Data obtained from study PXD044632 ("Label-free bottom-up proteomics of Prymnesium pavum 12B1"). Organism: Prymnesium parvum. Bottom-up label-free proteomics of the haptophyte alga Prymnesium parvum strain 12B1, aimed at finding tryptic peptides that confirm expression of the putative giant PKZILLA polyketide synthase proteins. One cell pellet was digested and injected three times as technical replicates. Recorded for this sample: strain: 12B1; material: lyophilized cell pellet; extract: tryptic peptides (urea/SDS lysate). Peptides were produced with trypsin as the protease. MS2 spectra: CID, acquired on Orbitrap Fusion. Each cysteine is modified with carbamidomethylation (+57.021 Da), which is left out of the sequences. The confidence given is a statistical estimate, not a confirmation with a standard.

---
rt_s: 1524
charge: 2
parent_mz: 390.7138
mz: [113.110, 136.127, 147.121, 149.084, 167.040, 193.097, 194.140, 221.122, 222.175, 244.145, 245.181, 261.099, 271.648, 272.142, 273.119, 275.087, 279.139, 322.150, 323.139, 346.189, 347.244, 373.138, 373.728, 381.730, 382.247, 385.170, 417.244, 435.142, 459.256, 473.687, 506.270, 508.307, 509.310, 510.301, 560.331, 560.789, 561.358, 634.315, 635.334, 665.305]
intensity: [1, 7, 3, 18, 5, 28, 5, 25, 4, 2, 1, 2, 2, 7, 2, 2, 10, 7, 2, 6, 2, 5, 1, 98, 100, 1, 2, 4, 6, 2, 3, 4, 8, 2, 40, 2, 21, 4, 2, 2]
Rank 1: GYTLAQK
Estimated confidence: almost certain, 99%
Molecular formula: C35H57N9O11
Theoretical neutral mass: 779.4178 Da
Precursor error: -6.0 ppm
Matched intensity: 18%
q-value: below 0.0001
Protein: Aconitate hydratase B (AB1Y20_016560, A0AB34IB11)
Protein positions: 406-412
Residues whose order the peaks leave open: G1-Y2, L4-A5
Fragment matches: 193.097 (a2) | 322.150 (b3) | 506.270 (b5) | 560.331 (y5) | 634.315 (b6)